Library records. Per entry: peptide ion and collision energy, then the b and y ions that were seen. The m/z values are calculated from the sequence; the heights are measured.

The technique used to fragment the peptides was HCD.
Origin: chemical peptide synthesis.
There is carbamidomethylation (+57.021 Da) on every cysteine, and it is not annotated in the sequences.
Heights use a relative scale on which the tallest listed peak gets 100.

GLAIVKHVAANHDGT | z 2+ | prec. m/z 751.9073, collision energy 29
120.0655 18 y1
171.1128 24 b2
242.1499 100 b3
355.2340 65 b4
429.1729 38 y4
454.3024 34 b5
543.2158 21 y5
606.3540 22 b12^2
631.3360 16 y12^2
663.8675 89 b13^2
666.8546 28 y13^2
685.2900 38 y7
692.3782 30 b14^2
784.3584 19 y8
818.5247 23 b8
921.4173 70 y9
960.5989 18 b10
1049.5123 49 y10
1074.6418 18 b11
1148.5807 38 y11

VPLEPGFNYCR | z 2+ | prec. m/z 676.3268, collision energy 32
175.1190 5 y1
197.1284 15 b2
310.2125 7 b3
335.1496 2 y2
439.2551 17 b4
457.2029 15 y7^2
498.2129 3 y3
612.2559 5 y4
626.7926 9 y10^2
759.3243 2 y5
816.3458 7 y6
913.3985 100 y7
1042.4410 16 y8
1155.5251 16 y9
1252.5779 3 y10

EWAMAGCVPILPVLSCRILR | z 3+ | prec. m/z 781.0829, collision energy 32
175.1190 7 y1
316.1292 15 b2
387.1663 22 b3
518.2068 3 b4
557.3317 6 y9^2
589.2439 3 b5
613.8737 3 y10^2
718.9421 70 y12^2
768.4763 18 y13^2
848.4917 19 y14^2
877.0024 100 y15^2
912.5209 83 y16^2
978.0412 38 y17^2
1013.5598 39 y18^2
1113.6561 3 y9
1436.8770 2 y12

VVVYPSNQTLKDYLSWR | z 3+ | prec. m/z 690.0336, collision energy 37
175.1190 15 y1
199.1441 100 b2
298.2125 17 b3
361.1983 6 y2
448.2303 15 y3
484.2534 2 y7^2
561.3143 9 y4
591.3193 2 y9^2
655.3486 3 y10^2
712.3701 9 y11^2
724.3777 44 y5
755.8860 16 y12^2
804.4125 50 y13^2
839.4046 34 y6
854.4512 2 b15^2
885.9441 8 y14^2
887.4622 2 b8
935.4783 1 y15^2
967.4996 33 y7
1080.5836 22 y8
1181.6313 23 y9
1309.6899 6 y10
1423.7328 5 y11
1510.7649 8 y12
1607.8176 6 y13

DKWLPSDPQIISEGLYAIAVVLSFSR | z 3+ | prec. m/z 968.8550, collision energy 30
175.1190 8 y1
244.1292 5 b2
262.1510 7 y2
409.2194 24 y3
430.2085 8 b3
496.2514 60 y4
534.2615 5 b9^2
543.2925 48 b4
590.8035 5 b10^2
609.3355 42 y5
640.3453 4 b5
647.3455 5 b11^2
690.8615 3 b12^2
708.4039 64 y6
727.3774 4 b6
755.3828 1 b13^2
783.8936 20 b14^2
807.4723 74 y7
840.4356 12 b15^2
842.4043 18 b7
878.5094 100 y8
921.9673 10 b16^2
939.4570 1 b8
957.4858 21 b17^2
991.5935 63 y9
1014.0278 5 b18^2
1049.5464 7 b19^2
1062.6306 55 y10
1067.5156 10 b9
1180.5997 13 b10
1225.6940 49 y11
1248.6729 2 b23^2
1293.6837 11 b11
1338.7780 5 y12
1395.7994 13 y13
1524.8420 4 y14
1566.7799 3 b14
1611.8740 7 y15
1679.8639 2 b15

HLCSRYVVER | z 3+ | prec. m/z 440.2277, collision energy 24
175.1190 9 y1
251.1503 17 b2
327.6606 4 b5^2
403.2299 5 y3
454.7511 5 y7^2
458.7265 4 b7^2
502.2984 3 y4
508.2607 4 b8^2
534.7664 76 y8^2
572.7820 9 b9^2
591.3084 100 y9^2
665.3617 4 y5

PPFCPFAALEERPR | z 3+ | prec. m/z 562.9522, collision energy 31
214.6400 10 y3^2
272.1717 5 y2
279.1613 24 y4^2
502.2119 10 b4
557.3154 5 y4
593.3224 81 y10^2
673.3377 62 y11^2
746.8719 57 y12^2
795.3983 100 y13^2
888.4073 5 b8

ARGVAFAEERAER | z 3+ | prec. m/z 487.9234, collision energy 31
175.1190 23 y1
228.1455 5 b2
266.1535 15 y4^2
285.1670 1 b3
301.6741 2 b6^2
304.1616 2 y2
330.6748 100 y5^2
337.1927 2 b7^2
375.1987 7 y3
384.2354 2 b4
401.7140 1 b8^2
430.7147 2 y7^2
455.2725 15 b5
504.2489 5 y8^2
539.7675 14 y9^2
544.2858 5 b10^2
579.8044 2 b11^2
589.3016 5 y10^2
602.3409 14 b6
617.8124 49 y11^2
644.3256 27 b12^2
673.3780 8 b7
802.4206 25 b8
931.4632 3 b9